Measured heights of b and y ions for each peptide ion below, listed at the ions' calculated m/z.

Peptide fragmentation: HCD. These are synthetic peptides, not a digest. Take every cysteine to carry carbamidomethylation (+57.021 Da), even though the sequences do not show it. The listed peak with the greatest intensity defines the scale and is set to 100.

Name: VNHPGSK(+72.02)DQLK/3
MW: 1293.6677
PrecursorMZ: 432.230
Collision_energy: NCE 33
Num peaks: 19
147.113 21 y(1)
214.119 2 b(2)
260.197 14 y(2)
351.178 22 b(3)
352.203 1 y(5)^2+
388.255 10 y(3)
448.230 1 b(4)
454.217 1 b(8)^2+
472.756 23 y(8)^2+
503.282 27 y(4)
505.252 2 b(5)
541.285 4 y(9)^2+
592.284 4 b(6)
598.307 7 y(10)^2+
703.398 8 y(5)
790.430 8 y(6)
847.452 22 y(7)
907.427 2 b(8)
944.505 100 y(8)

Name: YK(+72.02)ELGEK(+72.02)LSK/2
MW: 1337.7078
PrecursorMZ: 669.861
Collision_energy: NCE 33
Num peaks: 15
147.113 12 y(1)
234.145 17 y(2)
347.229 14 y(3)
364.187 47 b(2)
493.229 32 b(3)
547.345 18 y(4)
588.330 9 y(9)^2+
606.313 2 b(4)
663.335 2 b(5)
676.388 6 y(5)
733.409 53 y(6)
792.377 1 b(6)
846.493 53 y(7)
975.536 100 y(8)
1175.652 14 y(9)

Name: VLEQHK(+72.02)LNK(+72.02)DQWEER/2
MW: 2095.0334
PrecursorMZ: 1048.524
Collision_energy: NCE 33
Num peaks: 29
175.119 32 y(1)
213.160 23 b(2)
304.162 28 y(2)
342.202 11 b(3)
433.204 13 y(3)
470.261 6 b(4)
607.320 26 b(5)
619.283 18 y(4)
739.386 2 b(11)^2+
745.368 4 y(10)^2+
747.342 55 y(5)
807.436 39 b(6)
813.897 33 y(11)^2+
862.369 30 y(6)
877.926 3 y(12)^2+
920.520 16 b(7)
942.448 11 y(13)^2+
998.990 8 y(14)^2+
1034.563 6 b(8)
1062.485 27 y(7)
1176.528 70 y(8)
1234.679 5 b(9)
1289.612 100 y(9)
1349.706 13 b(10)
1477.765 5 b(11)
1489.728 77 y(10)
1626.787 34 y(11)
1754.846 5 y(12)
1883.888 3 y(13)

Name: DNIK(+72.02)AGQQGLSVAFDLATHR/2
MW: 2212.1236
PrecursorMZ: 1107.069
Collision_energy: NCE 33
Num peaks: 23
175.119 100 y(1)
230.077 66 b(2)
312.178 14 y(2)
343.161 22 b(3)
413.226 14 y(3)
484.263 17 y(4)
543.277 34 b(4)
597.347 50 y(5)
614.314 19 b(5)
671.336 7 b(6)
712.374 19 y(6)
859.442 21 y(7)
927.453 6 b(8)
930.479 35 y(8)
984.474 7 b(9)
1029.548 20 y(9)
1116.580 42 y(10)
1229.664 17 y(11)
1286.685 56 y(12)
1414.744 26 y(13)
1542.802 17 y(14)
1599.824 53 y(15)
1670.861 37 y(16)

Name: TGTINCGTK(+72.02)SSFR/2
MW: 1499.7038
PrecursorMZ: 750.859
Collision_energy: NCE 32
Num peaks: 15
159.076 20 b(2)
175.119 100 y(1)
260.124 62 b(3)
322.187 25 y(2)
399.211 4 y(6)^2+
409.219 28 y(3)
487.251 30 b(5)
496.251 24 y(4)
507.737 2 y(8)^2+
546.753 7 b(10)^2+
621.301 4 y(10)^2+
647.282 2 b(6)
696.367 31 y(5)
797.415 15 y(6)
854.437 66 y(7)

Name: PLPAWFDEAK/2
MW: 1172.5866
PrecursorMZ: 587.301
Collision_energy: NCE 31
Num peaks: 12
147.113 30 y(1)
211.144 38 b(2)
218.150 17 y(2)
379.234 1 b(4)
462.219 9 y(4)
482.232 44 y(8)^2+
609.288 16 y(5)
712.382 1 b(6)
795.367 33 y(6)
866.404 20 y(7)
963.457 100 y(8)
1076.541 2 y(9)